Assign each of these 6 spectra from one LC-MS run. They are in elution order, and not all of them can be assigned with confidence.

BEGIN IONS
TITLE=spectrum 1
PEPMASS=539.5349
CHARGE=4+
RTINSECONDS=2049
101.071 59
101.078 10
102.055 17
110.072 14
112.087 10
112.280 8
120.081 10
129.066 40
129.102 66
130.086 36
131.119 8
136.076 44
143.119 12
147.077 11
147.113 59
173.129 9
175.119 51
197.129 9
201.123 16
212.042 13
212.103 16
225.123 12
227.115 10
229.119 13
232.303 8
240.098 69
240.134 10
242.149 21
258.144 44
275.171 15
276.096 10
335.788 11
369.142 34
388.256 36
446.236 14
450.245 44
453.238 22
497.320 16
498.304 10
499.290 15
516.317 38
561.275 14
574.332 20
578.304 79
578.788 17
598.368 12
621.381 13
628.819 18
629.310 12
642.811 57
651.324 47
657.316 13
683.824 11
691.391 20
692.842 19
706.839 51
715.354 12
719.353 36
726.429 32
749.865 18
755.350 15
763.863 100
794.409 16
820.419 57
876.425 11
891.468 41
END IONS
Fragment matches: 147.11 = y1, 275.17 = y2, 388.26 = y3, 516.32 = y4, 229.12 = b2, 642.81 = b11^2+, 706.84 = b12^2+, 763.86 = b13^2+, 820.42 = b14^2+, 129.10 = y1-H2O, 130.09 = y1-NH3, 258.14 = y2-NH3, 498.30 = y4-H2O, 499.29 = y4-NH3, 755.35 = b13-NH3^2+, 201.12 = a2, 101.07 = Q immonium, 102.06 = E immonium, 112.09 = R-NH3 immonium
Peptide call: VEADRGRELEEQNLQLQK
Match confidence: 0.90

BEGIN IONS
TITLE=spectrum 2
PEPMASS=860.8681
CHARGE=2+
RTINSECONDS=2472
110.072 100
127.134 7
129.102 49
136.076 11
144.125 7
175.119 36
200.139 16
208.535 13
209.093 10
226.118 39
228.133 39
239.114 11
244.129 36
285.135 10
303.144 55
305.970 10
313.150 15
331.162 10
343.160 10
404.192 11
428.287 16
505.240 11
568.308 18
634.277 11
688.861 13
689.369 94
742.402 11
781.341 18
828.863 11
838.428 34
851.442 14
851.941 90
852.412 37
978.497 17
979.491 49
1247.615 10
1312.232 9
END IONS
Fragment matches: 303.14 = y2, 404.19 = y3, 505.24 = y4, 634.28 = y5, 781.34 = y6, 244.13 = b2, 331.16 = b3, 285.14 = y2-H2O, 226.12 = b2-H2O, 313.15 = b3-H2O, 828.86 = precursor-CH4SO^2+, 110.07 = H immonium, 136.08 = Y immonium
Peptide call: DKSYNNM[Oxidation]AFETTHF
Match confidence: 0.99

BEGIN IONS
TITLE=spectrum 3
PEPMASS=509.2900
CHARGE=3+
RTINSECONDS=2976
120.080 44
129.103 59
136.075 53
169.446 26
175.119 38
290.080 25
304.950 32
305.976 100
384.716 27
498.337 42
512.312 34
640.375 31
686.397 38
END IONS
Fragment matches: 175.12 = y1, 498.34 = y4, 686.40 = y6, 512.31 = b4, 640.38 = b5
Peptide call: RILEQEAGMLLPR
Match confidence: 0.90

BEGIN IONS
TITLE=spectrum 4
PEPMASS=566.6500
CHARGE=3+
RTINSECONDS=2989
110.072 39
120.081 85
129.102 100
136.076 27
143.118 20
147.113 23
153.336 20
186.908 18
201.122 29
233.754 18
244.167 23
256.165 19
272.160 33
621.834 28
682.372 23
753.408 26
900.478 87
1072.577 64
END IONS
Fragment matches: 682.37 = y6, 753.41 = y7, 900.48 = y8, 621.83 = y12^2+, 272.16 = b3, 244.17 = a3, 201.12 = internal VT, 256.17 = internal IAA, 110.07 = H immonium, 120.08 = F immonium
Peptide call: TGIIAAVTAFAANKHGR
Match confidence: 0.90

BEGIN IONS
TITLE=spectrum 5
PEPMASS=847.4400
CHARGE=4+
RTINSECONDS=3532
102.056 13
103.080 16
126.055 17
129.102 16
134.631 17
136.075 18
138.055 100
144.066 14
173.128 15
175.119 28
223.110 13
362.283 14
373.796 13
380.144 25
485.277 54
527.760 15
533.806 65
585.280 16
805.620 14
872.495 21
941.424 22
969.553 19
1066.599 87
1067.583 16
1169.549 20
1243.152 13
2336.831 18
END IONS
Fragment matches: 175.12 = y1, 872.50 = y8, 969.55 = y9, 485.28 = y9^2+, 1066.60 = y10, 533.81 = y10^2+, 941.42 = b8, 527.76 = b9^2+, 1169.55 = b10, 585.28 = b10^2+, 102.06 = E immonium, 136.08 = Y immonium
Peptide call: NRPLSDEELDAM[Oxidation]FPEGYKVLPPPAGYVPIR
Match confidence: 0.60

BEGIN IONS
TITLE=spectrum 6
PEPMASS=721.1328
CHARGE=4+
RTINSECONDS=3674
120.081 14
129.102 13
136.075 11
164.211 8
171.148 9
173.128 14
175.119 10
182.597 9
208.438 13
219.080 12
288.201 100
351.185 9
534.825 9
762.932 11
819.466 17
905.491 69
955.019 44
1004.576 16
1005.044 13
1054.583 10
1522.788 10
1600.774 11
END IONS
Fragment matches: 175.12 = y1, 288.20 = y2, 762.93 = y14^2+, 819.47 = y15^2+, 905.49 = y17^2+, 955.02 = y18^2+, 1004.58 = y19^2+, 219.08 = b2
Peptide call: MSINAEEVVVGDLVEVKGGDRIPADLR
Match confidence: 0.90

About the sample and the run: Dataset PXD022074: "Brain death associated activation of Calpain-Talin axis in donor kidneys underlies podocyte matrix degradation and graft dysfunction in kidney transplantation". The sample material stems from Homo sapiens. The sample: run type: fraction series; material: kidney cortex biopsy, pooled; fraction: gel slice 06. The protease here was trypsin. Acquired on Q Exactive HF.